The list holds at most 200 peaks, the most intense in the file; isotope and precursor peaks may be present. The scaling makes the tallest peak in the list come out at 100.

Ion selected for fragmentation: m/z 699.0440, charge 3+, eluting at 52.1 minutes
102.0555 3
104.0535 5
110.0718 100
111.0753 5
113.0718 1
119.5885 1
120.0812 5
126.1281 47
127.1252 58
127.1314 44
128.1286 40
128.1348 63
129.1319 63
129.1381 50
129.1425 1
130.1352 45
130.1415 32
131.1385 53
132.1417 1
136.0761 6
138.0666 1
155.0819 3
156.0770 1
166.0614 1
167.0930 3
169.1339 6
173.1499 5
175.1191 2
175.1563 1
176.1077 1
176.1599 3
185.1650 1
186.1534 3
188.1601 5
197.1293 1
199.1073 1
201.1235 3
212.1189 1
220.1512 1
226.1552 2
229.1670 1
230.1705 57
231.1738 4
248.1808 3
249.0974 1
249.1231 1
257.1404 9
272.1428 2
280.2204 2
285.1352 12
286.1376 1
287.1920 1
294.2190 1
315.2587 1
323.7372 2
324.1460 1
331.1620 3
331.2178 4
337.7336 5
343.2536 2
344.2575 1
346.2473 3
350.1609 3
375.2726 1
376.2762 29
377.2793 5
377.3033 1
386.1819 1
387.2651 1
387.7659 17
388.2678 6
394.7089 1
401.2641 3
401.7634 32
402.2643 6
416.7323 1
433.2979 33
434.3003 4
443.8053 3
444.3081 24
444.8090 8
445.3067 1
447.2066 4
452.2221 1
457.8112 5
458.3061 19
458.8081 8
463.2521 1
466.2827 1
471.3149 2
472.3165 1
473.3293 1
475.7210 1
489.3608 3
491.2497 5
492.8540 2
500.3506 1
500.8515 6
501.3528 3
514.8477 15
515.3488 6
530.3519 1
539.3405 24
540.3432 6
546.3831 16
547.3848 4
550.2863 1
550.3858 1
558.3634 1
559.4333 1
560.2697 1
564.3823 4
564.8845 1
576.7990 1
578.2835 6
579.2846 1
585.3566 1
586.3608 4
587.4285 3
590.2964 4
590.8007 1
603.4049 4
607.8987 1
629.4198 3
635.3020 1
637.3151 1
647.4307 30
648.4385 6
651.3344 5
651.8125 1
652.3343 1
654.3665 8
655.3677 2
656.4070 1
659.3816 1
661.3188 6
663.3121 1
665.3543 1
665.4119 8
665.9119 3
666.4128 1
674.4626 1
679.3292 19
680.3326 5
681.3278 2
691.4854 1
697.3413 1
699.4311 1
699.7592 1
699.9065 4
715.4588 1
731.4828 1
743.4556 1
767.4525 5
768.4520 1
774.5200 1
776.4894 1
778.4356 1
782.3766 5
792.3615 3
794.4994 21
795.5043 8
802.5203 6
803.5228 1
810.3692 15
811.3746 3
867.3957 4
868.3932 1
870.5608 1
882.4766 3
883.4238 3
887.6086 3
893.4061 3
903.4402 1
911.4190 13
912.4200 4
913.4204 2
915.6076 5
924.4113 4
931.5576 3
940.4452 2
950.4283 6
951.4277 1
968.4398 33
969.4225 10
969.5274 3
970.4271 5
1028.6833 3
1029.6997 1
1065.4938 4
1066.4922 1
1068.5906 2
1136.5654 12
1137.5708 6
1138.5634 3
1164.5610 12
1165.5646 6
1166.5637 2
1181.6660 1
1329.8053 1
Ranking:
- [TMT6plex]-TC[Carbamidomethyl]STMTGPVHFTIGK[TMT6plex]	99%
Molecular formula: C86[13C]8H153N21[15N]2O26S2 | Calculated monoisotopic mass: 2094.1008 Da | Mass error: +4.5 ppm | Share of listed intensity explained: 71% | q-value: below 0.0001 | Protein match: Obscurin (Obscn, A2AAJ9) | Position in protein: 2873-2887 | Neutral mass: 2094.110 Da | Order not fixed by the main ion series: none
Labelled peaks:
- immonium M, 104.0535
- immonium H, 110.0718
- immonium H M+1, 111.0753
- immonium F, 120.0812
- tag reporter, 126.1281
- tag reporter, 127.1252
- tag reporter, 127.1314
- tag reporter, 128.1286
- tag reporter, 128.1348
- tag reporter, 129.1319
- tag reporter, 129.1381
- tag reporter, 129.1425
- tag reporter, 130.1352
- tag reporter, 130.1415
- tag reporter, 131.1385
- tag reporter M+1, 132.1417
- internal GP, 155.0819
- internal PV-CO, 169.1339
- internal PV, 197.1293
- tag ion, 230.1705
- tag ion M+1, 231.1738
- internal FT, 249.1231
- internal HF-CO, 257.1404
- internal HF, 285.1352
- internal HF M+1, 286.1376
- b1, 331.2178
- y1, 376.2762
- y1 M+1, 377.2793
- internal HFT, 386.1819
- y2, 433.2979
- y2 M+1, 434.3003
- a2, 463.2521
- y6(2+), 466.2827
- b2, 491.2497
- y3, 546.3831
- y3 M+1, 547.3848
- a3, 550.2863
- b3-H2O, 560.2697
- b3, 578.2835
- b3 M+1, 579.2846
- y4-H2O, 629.4198
- y4, 647.4307
- y4 M+1, 648.4385
- a4, 651.3344
- a4 M+1, 652.3343
- b4-H2O, 661.3188
- b4, 679.3292
- b4 M+1, 680.3326
- y5-H2O, 776.4894
- a5, 782.3766
- b5-H2O, 792.3615
- y5, 794.4994
- y5 M+1, 795.5043
- b5, 810.3692
- b5 M+1, 811.3746
- a6, 883.4238
- b6-H2O, 893.4061
- b6, 911.4190
- b6 M+1, 912.4200
- b6 M+2, 913.4204
- y6, 931.5576
- a7, 940.4452
- b7-H2O, 950.4283
- b7-H2O M+1, 951.4277
- b7, 968.4398
- b8, 1065.4938
- b8 M+1, 1066.4922
- a9, 1136.5654
- a9 M+1, 1137.5708
- b9, 1164.5610
- b9 M+1, 1165.5646
- b9 M+2, 1166.5637

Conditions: Sample from Mus musculus. Proteomics of mouse muscle with chronic mTORC1 stimulation through muscle-specific Tsc1 deletion, with or without PKB/Akt stimulation, compared with controls. The study tests how mTORC1 drives ubiquitin-proteasome system stimulation and muscle atrophy. Recorded for this sample: material: skeletal muscle. enzyme=trypsin. Acquisition instrument: Q Exactive HF.